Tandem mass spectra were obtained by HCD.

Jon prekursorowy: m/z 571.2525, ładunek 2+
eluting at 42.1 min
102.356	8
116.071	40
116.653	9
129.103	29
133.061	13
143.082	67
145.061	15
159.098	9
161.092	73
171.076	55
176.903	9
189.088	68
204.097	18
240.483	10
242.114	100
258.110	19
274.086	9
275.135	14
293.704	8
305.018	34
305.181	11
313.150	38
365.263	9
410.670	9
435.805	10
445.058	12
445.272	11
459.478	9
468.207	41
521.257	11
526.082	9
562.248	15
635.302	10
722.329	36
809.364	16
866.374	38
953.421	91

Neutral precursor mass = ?
Subtract 1.00728 from the m/z and multiply the result by 2: 1140.490 Da.

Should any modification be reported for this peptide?
Modifications to report: none.

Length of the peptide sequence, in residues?
12 residues.

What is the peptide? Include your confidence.
STSGSSNTDTGK (prob. 99%)

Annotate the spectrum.
* 953.421 = y10
* 161.092 = a2
* 189.088 = b2
* 171.076 = b2-H2O
* 468.207 = y10-H2O++
* 866.374 = y9
* 722.329 = y7
* 129.103 = y1-H2O
* 258.110 = b3-H2O
* 809.364 = y8
* 562.248 = precursor-H2O++
* 145.061 = internal-SG
* 305.181 = y3
* 521.257 = y5
* 635.302 = y6

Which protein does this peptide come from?
Non-selective voltage-gated ion channel VDAC2 (VDAC2, P45880), residues 53 to 64.